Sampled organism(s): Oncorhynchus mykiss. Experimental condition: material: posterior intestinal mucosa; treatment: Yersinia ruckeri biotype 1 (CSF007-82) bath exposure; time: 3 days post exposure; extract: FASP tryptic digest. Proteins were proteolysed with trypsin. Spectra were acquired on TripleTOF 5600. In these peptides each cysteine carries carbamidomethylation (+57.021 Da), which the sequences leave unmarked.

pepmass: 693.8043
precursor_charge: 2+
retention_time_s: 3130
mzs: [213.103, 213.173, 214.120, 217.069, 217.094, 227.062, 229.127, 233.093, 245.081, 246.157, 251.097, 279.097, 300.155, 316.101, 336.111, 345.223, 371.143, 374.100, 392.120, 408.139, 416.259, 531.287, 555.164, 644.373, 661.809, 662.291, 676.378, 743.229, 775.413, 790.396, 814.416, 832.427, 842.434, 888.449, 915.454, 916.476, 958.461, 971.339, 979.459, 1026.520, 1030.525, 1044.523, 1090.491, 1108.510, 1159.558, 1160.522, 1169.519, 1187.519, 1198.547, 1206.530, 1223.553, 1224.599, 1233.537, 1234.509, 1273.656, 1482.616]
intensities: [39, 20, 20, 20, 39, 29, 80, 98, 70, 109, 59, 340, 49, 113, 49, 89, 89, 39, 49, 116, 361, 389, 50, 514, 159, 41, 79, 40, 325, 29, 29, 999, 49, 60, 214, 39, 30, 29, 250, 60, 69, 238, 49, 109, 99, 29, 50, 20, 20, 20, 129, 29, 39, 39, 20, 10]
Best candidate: YDEM[Oxidation]GMLDAVAR
Match confidence: 0.99
Modified residues: oxidation on M4
Error: -1.1 ppm
Backbone bonds with an ion: 10 of 11
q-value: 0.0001
Measured neutral mass: 1385.594 Da
Stretches of unproven order: A11-R12
Peak annotations:
- y2 +AR, 246.157
- y3 +V, 345.223
- y4 +A, 416.259
- y5 +D, 531.287
- y6 +L, 644.373
- y7 +M, 775.413
- y8 +G, 832.427
- y9 +M[Oxidation], 979.459
- y10 +E, 1108.510
- y11 +D, 1223.553
- b2 +YD, 279.097
- b3 +E, 408.139
- b6 +M[Oxidation]GM, 743.229
- b8 +LD, 971.339
- y2-NH3, 229.127
- y8-H2O, 814.416
- y10-H2O, 1090.491
- y11-NH3, 1206.530
- precursor-CH4SO 2+, 661.809
- int LDA, 300.155